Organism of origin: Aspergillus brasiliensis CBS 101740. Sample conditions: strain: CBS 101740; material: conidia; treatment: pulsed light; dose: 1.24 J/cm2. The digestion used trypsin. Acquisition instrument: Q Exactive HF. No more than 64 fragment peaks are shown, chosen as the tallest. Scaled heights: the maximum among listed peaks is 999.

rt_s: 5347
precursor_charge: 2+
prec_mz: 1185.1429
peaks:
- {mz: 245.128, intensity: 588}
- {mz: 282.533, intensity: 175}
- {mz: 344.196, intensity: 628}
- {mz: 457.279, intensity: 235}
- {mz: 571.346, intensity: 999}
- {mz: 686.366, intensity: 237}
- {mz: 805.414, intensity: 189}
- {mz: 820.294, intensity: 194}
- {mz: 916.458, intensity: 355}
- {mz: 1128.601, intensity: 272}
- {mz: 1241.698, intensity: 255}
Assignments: 571.346 [y5]; 686.366 [y6]; 916.458 [y8]; 1128.601 [b11]; 1241.698 [b12]; 245.128 [internal-PF]; 344.196 [internal-PFV]; 457.279 [internal-IPFV]
Call: SIPFVLDADGLLLVTEDPDLVK (weak, 60%) / something else (weak, 40%)
Measured neutral mass: 2368.271 Da